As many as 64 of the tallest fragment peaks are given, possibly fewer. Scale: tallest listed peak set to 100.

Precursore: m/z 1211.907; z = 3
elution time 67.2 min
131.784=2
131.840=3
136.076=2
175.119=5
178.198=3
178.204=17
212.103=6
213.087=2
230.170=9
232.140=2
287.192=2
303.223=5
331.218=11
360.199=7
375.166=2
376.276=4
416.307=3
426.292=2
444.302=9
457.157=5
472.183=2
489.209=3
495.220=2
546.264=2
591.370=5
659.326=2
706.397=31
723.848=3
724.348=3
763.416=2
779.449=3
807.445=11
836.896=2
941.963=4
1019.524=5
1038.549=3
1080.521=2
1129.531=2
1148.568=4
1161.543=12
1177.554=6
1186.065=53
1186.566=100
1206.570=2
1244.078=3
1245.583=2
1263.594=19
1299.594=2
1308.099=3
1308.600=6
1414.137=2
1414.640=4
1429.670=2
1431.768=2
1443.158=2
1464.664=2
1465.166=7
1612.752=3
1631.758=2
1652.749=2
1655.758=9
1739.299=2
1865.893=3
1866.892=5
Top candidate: (+229.16)-TIFDTPDEDPNYNPLPEERPGGFAWGEGQR - very high, 99%
Modifications: a TMT 6/10/11-plex tag on the N-terminus
Molecular formula: C159[13C]4H234N41[15N]O53
Monoisotopic mass: 3632.7011 Da
Explained intensity: 87%
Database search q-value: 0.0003
Taxon: Mus musculus
Measured neutral mass: 3632.699 Da
Assignments: {"136.076": "Imm-Y", "175.119": "y(1)", "212.103": "int PN", "213.087": "int PD", "230.170": "cleaved tag", "303.223": "a(1)", "331.218": "b(1)", "360.199": "y(3)", "375.166": "int PNY", "416.307": "a(2)", "426.292": "b(2)-H2O", "444.302": "b(2)", "457.157": "int PDED", "489.209": "int PNYN", "546.264": "y(5)", "591.370": "b(3)", "659.326": "y(12)++", "706.397": "b(4)", "723.848": "y(13)++", "724.348": "y(13)++ isotope", "779.449": "a(5)", "807.445": "b(5)", "836.896": "y(15)++", "941.963": "y(17)++", "1019.524": "b(7)", "1080.521": "y(19)++", "1148.568": "b(8)", "1161.543": "y(11)", "1177.554": "y(21)-NH3++", "1186.065": "y(21)++", "1186.566": "y(21)++ isotope", "1245.583": "b(9)-H2O", "1263.594": "b(9)", "1299.594": "y(23)-NH3++", "1308.099": "y(23)++", "1308.600": "y(23)++ isotope", "1414.137": "y(25)++", "1414.640": "y(25)++ isotope", "1429.670": "y(13)-NH3", "1464.664": "y(26)++", "1465.166": "y(26)++ isotope", "1655.758": "y(15)-NH3", "1865.893": "y(17)-NH3", "1866.892": "y(17)-NH3 isotope"}

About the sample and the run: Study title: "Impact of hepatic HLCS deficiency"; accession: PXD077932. The sample analysed here came from Mus musculus. Conditions of this sample: run type: fraction series; material: liver; genotype: Hlcs floxed; time: 24 h fasted; tmt mix: eGFP-injected control and iCre-injected Hlcs liver knockout; fraction: 15. Digestion enzyme: trypsin. For these measurements the instrument was Orbitrap Fusion Lumos and fragmentation was done by HCD.